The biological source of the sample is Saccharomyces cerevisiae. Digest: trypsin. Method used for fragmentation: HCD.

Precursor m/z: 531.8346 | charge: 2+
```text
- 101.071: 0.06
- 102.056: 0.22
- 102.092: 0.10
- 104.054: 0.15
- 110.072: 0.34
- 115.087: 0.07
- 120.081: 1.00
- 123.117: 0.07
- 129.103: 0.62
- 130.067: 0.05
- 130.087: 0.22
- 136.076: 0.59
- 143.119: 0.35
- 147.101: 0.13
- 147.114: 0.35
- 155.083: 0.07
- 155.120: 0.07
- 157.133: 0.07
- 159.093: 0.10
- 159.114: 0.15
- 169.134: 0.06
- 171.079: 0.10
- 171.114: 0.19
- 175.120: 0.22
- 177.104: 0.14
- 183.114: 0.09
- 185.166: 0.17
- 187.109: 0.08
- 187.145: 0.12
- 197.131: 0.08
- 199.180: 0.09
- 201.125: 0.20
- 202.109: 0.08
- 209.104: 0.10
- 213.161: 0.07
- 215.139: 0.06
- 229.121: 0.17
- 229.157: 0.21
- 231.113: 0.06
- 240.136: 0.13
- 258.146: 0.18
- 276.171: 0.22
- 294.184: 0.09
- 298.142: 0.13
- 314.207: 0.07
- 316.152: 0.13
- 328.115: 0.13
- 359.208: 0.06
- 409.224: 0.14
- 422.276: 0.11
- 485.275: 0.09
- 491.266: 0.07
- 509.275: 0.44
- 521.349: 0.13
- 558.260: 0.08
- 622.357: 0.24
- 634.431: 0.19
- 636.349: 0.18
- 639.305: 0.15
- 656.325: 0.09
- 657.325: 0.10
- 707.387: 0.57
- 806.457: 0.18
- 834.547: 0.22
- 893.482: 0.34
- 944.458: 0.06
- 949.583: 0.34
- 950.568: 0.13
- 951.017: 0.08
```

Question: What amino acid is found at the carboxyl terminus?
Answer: K, that is, lysine.

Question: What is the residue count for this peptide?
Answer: Its length is 9 residues.

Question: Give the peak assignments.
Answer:
y1: 147.114
y3: 422.276
y4: 521.349
y5: 634.431
y7: 834.547
y8: 949.583
b2: 229.121
b3: 316.152
y1-H2O: 129.103
y1-NH3: 130.087
b3-H2O: 298.142
a2: 201.125
int SIL: 314.207
immonium F: 120.081

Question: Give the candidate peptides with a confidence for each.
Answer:
#1 IDSILVFKK, probability 0.98
Further peaks fit a co-eluting peptide: GLSVANIYAR/2 at m/z 532.30, with b2 171.114, y1 175.120, b3 258.146, y3 409.224, y5 636.349, y6 707.387, y7 806.457